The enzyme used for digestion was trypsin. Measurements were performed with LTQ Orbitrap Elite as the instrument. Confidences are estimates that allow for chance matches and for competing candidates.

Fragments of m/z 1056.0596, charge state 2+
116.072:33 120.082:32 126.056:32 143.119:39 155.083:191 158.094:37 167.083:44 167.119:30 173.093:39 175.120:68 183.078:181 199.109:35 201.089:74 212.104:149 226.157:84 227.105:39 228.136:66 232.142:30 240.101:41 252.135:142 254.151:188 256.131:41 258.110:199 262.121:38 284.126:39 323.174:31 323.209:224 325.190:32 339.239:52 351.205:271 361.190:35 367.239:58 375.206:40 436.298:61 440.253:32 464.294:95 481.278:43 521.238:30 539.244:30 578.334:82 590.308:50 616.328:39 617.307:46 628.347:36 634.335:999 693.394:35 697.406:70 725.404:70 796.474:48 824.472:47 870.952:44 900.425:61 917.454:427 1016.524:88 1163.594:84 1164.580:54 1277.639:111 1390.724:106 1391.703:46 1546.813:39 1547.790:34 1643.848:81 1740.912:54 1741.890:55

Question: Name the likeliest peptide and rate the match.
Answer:
1. EAGLPPGVINFVPADGPTFGR (0.99)

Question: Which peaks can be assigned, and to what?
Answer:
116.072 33 none
120.082 32 imm. F
126.056 32 none
143.119 39 none
155.083 191 internal PG
158.094 37 y(1)-NH3
167.083 44 none
167.119 30 none
173.093 39 a(2)
175.120 68 y(1)
183.078 181 b(2)-H2O
199.109 35 internal PT
201.089 74 b(2)
212.104 149 none
226.157 84 none
227.105 39 none
228.136 66 internal IN
232.142 30 y(2)
240.101 41 b(3)-H2O
252.135 142 internal PPG
254.151 188 internal PGV
256.131 41 internal GPT
258.110 199 b(3)
262.121 38 internal NF
284.126 39 internal PAD
323.174 31 none
323.209 224 none
325.190 32 none
339.239 52 none
351.205 271 internal PPGV
361.190 35 internal NFV
367.239 58 internal PGVI
375.206 40 internal INF
436.298 61 none
440.253 32 none
464.294 95 none
481.278 43 internal PGVIN
521.238 30 none
539.244 30 none
578.334 82 internal PPGVIN
590.308 50 none
616.328 39 y(6)-H2O
617.307 46 y(6)-NH3
628.347 36 internal PGVINF
634.335 999 y(6)
693.394 35 none
697.406 70 none
725.404 70 none
796.474 48 none
824.472 47 none
870.952 44 none
900.425 61 y(9)-NH3
917.454 427 y(9)
1016.524 88 y(10)
1163.594 84 y(11)
1164.580 54 none
1277.639 111 y(12)
1390.724 106 y(13)
1391.703 46 none
1546.813 39 y(15)
1547.790 34 none
1643.848 81 none
1740.912 54 y(17)
1741.890 55 none

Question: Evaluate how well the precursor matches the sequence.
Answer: The expected m/z is 1056.0496, making the error +9.4 ppm.

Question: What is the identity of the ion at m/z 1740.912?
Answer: m/z 1740.912 corresponds to y(17), i.e. the last 17 residues (PPGVINFVPADGPTFGR), charge 1+.

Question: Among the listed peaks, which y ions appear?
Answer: y1, y2, y6, y9, y10, y11, y12, y13, y15 and y17.